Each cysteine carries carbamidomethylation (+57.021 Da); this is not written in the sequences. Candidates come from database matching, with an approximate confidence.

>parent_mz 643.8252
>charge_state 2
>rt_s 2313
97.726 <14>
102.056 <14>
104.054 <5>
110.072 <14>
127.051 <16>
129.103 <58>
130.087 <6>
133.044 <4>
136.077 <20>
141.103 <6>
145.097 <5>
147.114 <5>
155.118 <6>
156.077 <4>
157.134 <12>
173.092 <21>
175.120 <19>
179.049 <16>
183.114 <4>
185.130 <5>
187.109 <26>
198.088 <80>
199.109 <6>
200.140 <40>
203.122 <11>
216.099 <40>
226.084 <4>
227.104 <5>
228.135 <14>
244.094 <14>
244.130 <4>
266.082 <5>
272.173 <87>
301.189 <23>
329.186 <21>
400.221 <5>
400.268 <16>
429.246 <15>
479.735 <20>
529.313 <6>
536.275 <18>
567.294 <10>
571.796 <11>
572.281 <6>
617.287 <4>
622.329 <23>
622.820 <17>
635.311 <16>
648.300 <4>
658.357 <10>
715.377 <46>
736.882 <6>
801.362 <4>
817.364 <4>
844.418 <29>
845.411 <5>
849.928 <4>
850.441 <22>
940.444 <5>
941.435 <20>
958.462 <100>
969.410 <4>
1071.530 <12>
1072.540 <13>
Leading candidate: [+43.0058]-TAINEGEEKPR
How sure: 90%
Modified residues: carbamylation on the N-terminus
Formula: C52H87N17O21
Calculated monoisotopic mass: 1285.6262 Da
Cleavages seen: 10 of 10
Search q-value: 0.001
Order taken from the database: none
Fragment matches:
102.056 → immonium E
157.134 → internal-AI-CO
175.120 → y1
185.130 → internal-AI
198.088 → b2-H2O
200.140 → internal-IN-CO
216.099 → b2
226.084 → internal-NE-H2O
228.135 → internal-IN
244.094 → internal-NE
272.173 → y2
301.189 → a3
329.186 → b3
400.268 → y3
479.735 → y8^2
529.313 → y4
536.275 → y9^2
571.796 → y10^2
635.311 → p-NH3^2
658.357 → y5
715.377 → y6
844.418 → y7
940.444 → y8-H2O
941.435 → y8-NH3
958.462 → y8

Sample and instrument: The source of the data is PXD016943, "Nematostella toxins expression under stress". Origin (species): Nematostella vectensis. Recorded for this sample: material: whole polyps (3 females pooled); strain: North Carolina population; treatment: control (20 °C, normal conditions). Proteins were cut into peptides with trypsin. Peptides were fragmented with HCD and the spectra were recorded on Q Exactive.